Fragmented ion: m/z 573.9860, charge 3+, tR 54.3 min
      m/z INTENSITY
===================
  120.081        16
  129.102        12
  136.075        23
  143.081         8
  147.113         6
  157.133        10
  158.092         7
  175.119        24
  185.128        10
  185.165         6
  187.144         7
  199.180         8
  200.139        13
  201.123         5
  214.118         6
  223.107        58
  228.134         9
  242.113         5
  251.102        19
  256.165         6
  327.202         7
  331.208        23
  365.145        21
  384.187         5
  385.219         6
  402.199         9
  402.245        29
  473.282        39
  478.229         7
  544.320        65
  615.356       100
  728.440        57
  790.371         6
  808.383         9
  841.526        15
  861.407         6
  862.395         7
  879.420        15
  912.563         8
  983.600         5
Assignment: SYNISTAAAIIAAAAGVR
Chance of being right: 0.99
Mods: none
Elemental formula: C75H126N22O24
Theoretical neutral mass: 1718.9315 Da
Intensity explained: 89%
Bonds covered: 13 of 17
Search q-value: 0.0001
Source protein: Anthranilate phosphoribosyltransferase (trpD, A0A842YJV6)
Measured neutral mass: 1718.936 Da
Order taken from the database: S1-Y2, S5-A7, G16-V17
Peak annotations: 175.119: y1, 331.208: y3, 402.245: y4, 473.282: y5, 544.320: y6, 615.356: y7, 728.440: y8, 841.526: y9, 912.563: y10, 983.600: y11, 251.102: b2, 365.145: b3, 478.229: b4, 808.383: b8, 879.420: b9, 158.092: y1-NH3, 385.219: y4-NH3, 790.371: b8-H2O, 861.407: b9-H2O, 862.395: b9-NH3, 223.107: a2, 143.081: int AA, 157.133: int AI-CO, 185.128: int AI, 200.139: int NI-CO, 201.123: int IS, 214.118: int AAA, 228.134: int NI, 256.165: int AAI, 327.202: int AAAI, 136.075: imm(Y)

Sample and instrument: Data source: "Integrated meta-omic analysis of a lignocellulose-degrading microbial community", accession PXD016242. Sample details: organism: SEM1b microbial consortium (Ruminiclostridium thermocellum, Coprothermobacter proteolyticus, Methanothermobacter thermautotrophicus and others); material: cells from culture; medium: spruce cellulose medium; time: 13 h. Cleaved with trypsin. Which instrument and fragmentation? Q Exactive and HCD.